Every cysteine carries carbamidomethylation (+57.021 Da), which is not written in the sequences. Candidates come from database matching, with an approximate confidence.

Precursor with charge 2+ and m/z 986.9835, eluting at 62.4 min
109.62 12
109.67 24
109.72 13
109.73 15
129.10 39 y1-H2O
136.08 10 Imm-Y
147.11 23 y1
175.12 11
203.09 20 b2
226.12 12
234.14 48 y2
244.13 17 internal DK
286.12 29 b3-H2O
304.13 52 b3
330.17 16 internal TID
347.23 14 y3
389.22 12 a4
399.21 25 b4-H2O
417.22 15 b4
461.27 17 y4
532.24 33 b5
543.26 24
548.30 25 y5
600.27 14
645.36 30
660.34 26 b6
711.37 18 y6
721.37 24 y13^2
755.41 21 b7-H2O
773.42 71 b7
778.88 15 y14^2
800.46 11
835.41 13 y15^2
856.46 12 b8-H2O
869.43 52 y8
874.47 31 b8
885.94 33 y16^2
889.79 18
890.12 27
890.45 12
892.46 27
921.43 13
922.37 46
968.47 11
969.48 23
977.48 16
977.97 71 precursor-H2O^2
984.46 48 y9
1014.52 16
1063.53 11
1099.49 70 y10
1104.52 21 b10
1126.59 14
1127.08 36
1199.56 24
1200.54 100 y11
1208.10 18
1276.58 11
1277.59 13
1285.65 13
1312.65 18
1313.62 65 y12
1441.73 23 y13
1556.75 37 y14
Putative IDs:
1) MATIDKLTN(+0.98)DGTYSNLSK, probability 0.99
Monoisotopic mass: 1971.9459 Da
Precursor mass error: +3.3 ppm
Cleavages seen: 15 of 17
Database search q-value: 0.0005
Neutral mass: 1971.952 Da
Order not shown by the fragments: M1-A2, G11-T12

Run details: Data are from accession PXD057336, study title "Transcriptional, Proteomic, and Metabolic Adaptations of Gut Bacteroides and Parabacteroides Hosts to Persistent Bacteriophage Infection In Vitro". The peptides come from proteins digested with trypsin. These are HCD spectra acquired on Orbitrap Exploris 480.